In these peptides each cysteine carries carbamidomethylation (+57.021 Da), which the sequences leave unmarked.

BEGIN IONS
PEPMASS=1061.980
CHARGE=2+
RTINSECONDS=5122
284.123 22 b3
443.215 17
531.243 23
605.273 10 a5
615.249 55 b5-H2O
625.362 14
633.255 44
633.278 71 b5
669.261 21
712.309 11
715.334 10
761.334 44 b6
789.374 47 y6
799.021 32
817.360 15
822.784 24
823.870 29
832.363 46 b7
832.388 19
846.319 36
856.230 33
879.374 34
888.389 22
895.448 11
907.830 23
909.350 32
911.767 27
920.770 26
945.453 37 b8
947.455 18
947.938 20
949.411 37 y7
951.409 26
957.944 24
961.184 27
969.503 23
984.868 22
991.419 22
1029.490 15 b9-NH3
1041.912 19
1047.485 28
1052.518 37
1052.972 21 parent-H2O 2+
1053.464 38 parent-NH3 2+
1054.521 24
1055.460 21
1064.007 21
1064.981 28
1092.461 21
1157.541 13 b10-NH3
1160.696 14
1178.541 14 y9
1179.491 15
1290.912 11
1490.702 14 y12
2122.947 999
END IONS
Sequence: DPAWYQALTQCLDEEQR
Conf.: high, 90%
Mods: only the fixed ones; Elemental formula: C91H135N25O32S; Share of listed intensity explained: 20%; Backbone bonds with an ion: 7 of 16; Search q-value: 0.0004; Observed mass: 2121.945 Da

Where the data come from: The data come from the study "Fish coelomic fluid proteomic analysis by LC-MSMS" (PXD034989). Digestion was done with trypsin. Note that the instrument was timsTOF Pro.